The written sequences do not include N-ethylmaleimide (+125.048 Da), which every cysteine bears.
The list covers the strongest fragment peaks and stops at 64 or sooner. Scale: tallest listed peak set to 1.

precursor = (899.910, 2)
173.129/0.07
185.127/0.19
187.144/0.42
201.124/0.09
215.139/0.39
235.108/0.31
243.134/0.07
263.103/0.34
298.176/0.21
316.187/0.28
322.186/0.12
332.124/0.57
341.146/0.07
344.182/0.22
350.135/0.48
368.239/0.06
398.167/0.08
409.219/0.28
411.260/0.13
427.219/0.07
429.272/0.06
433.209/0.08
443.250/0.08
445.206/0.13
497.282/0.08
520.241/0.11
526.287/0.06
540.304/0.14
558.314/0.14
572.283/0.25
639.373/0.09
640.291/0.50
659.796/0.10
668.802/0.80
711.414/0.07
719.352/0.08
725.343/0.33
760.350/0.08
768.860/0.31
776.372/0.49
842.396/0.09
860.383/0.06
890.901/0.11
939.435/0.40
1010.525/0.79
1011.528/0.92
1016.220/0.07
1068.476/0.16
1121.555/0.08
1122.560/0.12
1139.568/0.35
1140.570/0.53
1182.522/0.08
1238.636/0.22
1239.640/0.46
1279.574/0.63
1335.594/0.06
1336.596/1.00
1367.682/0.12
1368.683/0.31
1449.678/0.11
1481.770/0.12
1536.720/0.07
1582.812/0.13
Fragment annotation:
185.127 y(1)+
322.186 y(2)+
409.219 y(3)+
572.283 y(4)+
719.352 y(5)+
776.372 y(6)+
939.435 y(7)+
1068.476 y(8)+
1182.522 y(9)+
1279.574 y(10)+
640.291 y(10)++
1336.596 y(11)+
668.802 y(11)++
1449.678 y(12)+
725.343 y(12)++
1536.720 y(13)+
768.860 y(13)++
842.396 y(14)++
263.103 b(2)+
350.135 b(3)+
520.241 b(5)+
860.383 b(8)+
659.796 y(11)-H2O++
760.350 y(13)-NH3++
332.124 b(3)-H2O+
445.206 b(4)-H2O+
235.108 a(2)+
890.901 precursor-H2O++
173.129 int(SL-CO)
201.124 int(SL)
341.146 int(PNE)
398.167 int(GPNE)
Candidate sequences: {"DFSLGPNEYGFYSHR[Label:13C(6)15N(4)]": "99%"}
Organism: Drosophila melanogaster; Observed mass: 1797.805 Da

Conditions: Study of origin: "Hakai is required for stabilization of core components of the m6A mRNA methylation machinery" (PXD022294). Species: Drosophila melanogaster. Sample conditions: strain: S2R+; material: cells; silac mix: Hakai knockdown (heavy) vs lacZ control knockdown (light), forward. Digestion: trypsin. Data were collected with HCD fragmentation on Q Exactive Plus.